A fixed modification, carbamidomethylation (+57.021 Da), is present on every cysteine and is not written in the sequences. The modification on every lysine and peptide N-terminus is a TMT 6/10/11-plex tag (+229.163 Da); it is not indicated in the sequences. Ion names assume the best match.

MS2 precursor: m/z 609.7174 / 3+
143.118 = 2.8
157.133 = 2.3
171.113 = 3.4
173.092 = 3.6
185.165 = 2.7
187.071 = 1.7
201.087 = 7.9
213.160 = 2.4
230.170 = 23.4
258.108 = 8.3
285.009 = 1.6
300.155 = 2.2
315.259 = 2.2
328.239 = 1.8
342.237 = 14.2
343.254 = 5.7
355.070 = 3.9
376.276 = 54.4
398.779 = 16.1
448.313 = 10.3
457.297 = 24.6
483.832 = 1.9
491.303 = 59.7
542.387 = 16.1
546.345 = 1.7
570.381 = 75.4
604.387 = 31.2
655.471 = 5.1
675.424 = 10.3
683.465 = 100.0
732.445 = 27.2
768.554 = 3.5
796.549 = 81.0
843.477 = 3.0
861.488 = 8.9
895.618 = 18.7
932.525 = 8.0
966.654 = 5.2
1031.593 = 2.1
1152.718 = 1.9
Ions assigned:
- 376.276: y1 +K
- 491.303: y2 +D
- 604.387: y3 +I
- 675.424: y4 +A
- 732.445: y5 +G
- 861.488: y6 +E
- 932.525: y7 +A
- 1031.593: y8 +V
- 343.254: b1 +L
- 457.297: b2 +N
- 570.381: b3 +I
- 683.465: b4 +I
- 796.549: b5 +I
- 895.618: b6 +V
- 966.654: b7 +A
- 1152.718: b9 +EG
- 843.477: y6-H2O
- 315.259: a1
- 542.387: a3
- 655.471: a4
- 768.554: a5
- 143.118: internal-VA-CO
- 171.113: internal-VA
- 173.092: internal-AE-CO
- 185.165: internal-IV-CO
- 187.071: internal-EG
- 201.087: internal-AE
- 213.160: internal-IV
- 258.108: internal-AEG
- 300.155: internal-VAE
- 230.170: cleaved tag
Sequence: LNIIIVAEGAIDK (99%)
Mods: only the fixed ones | Molecular formula: C78[13C]8H149N17[15N]2O23 | Calculated monoisotopic mass: 1826.1283 Da | Intensity explained: 92% | Backbone bonds with an ion: 12 of 12 | Source protein: ATP-dependent 6-phosphofructokinase, muscle type (Pfkm, P47858) | Location: 257-269 | Species: Rattus norvegicus | Measured neutral mass: 1826.130 Da | Order not fixed by the main ion series: none

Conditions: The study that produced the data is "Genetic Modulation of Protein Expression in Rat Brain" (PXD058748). The sample analysed here came from Rattus norvegicus. Sample details: material: whole brain. Protein cleavage by trypsin. Precursors were fragmented using HCD; instrument: Orbitrap Fusion.